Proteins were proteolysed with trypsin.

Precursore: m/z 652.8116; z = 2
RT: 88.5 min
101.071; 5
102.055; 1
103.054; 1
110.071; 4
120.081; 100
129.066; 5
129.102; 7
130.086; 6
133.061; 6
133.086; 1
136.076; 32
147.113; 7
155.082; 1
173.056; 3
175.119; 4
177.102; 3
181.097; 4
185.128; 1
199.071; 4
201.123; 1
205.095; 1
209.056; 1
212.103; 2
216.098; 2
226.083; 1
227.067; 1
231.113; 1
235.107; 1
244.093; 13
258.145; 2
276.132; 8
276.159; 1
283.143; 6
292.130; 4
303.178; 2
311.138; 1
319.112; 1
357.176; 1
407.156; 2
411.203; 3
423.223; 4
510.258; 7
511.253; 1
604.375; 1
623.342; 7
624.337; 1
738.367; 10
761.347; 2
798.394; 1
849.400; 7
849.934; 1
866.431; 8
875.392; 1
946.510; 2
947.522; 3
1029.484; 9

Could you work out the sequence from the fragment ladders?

The precursor, m/z 652.8116 with charge state 2+, has neutral mass 1303.609 Da.

y series | from C-terminus | start H2O + H+ (19.018):
y1 147.113: +128.095 = K
y2 276.159: +129.046 = E
y3 423.223: +147.064 = F
y4 510.258: +87.035 = S
y5 623.342: +113.084 = L/I
y6 738.367: +115.025 = D
y7 866.431: +128.064 = Q
How far from the last y ion to MH+? 438.18 = an open gap

b series | from N-terminus | start H+ (1.007):
b? 129.066: +128.059 = possibly Q, or A + G (order not shown)
b? 276.132: +147.066 = F
b? 1029.484: +753.352 = an open gap
Subtracting water and the last b ion from MH+: 257.12 = possibly A + W, or E + K (order not shown)

From b 276.132, y 866.431 and the neutral mass: 163.06 = Y

So far the sequence reads [128.059 Da]FYQDLSFEK, with masses in place of the unread parts. I and L are not distinguished.

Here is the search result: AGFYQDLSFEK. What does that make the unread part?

128.059 = AG (calculated 128.059)
Its calculated mass is 1303.608 Da, and the precursor gives 1303.609.

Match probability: 0.99
Explained peaks: 101.071 (a2+); 102.055 (imm. E); 120.081 (imm. F); 129.066 (b2+); 129.102 (y1-H2O+); 130.086 (y1-NH3+); 136.076 (imm. Y); 147.113 (y1+); 177.102 (int GF-CO); 201.123 (int LS); 205.095 (int GF); 216.098 (int QD-CO); 235.107 (int SF); 244.093 (int QD); 258.145 (y2-H2O+); 276.132 (b3+); 276.159 (y2+); 283.143 (int FY-CO); 292.130 (int YQ); 311.138 (int FY); 357.176 (int QDL); 407.156 (int YQD); 423.223 (y3+); 510.258 (y4+); 623.342 (y5+); 738.367 (y6+); 849.400 (y7-NH3+); 866.431 (y7+); 1029.484 (b9+)